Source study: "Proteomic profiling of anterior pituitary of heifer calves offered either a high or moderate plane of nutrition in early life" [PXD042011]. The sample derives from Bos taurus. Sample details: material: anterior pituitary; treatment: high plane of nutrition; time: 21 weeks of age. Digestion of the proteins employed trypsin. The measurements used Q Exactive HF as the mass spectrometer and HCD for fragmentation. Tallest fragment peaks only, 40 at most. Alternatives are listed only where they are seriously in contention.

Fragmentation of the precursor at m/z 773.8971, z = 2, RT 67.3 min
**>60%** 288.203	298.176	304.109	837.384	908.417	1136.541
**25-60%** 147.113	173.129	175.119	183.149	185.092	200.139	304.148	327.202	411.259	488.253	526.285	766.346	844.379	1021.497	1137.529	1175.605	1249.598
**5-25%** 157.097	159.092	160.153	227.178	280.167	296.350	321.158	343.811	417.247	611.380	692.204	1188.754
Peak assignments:
175.12  y1 +R
488.25  y4 +QQG
766.35  y6 +YD
837.38  y7 +A
908.42  y8 +A
1021.50  y9 +L
1136.54  y10 +D
1249.60  y11 +L
185.09  b2 +SP
298.18  b3 +L
411.26  b4 +L
526.29  b5 +D
280.17  b3-H2O
157.10  a2
Peptide candidates: {"SPLLDLAAYDQQGR": "99%"}
Mods: none | Monoisotopic mass: 1545.7787 Da | Precursor mass error: +0.6 ppm | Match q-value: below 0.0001 | Protein: Nucleoporin 210 (NUP210, F1MPW7) | Protein positions: 786-799 | Species: Bos taurus | Residues the ladder does not order: S1-P2, Y9-D10, Q11-G13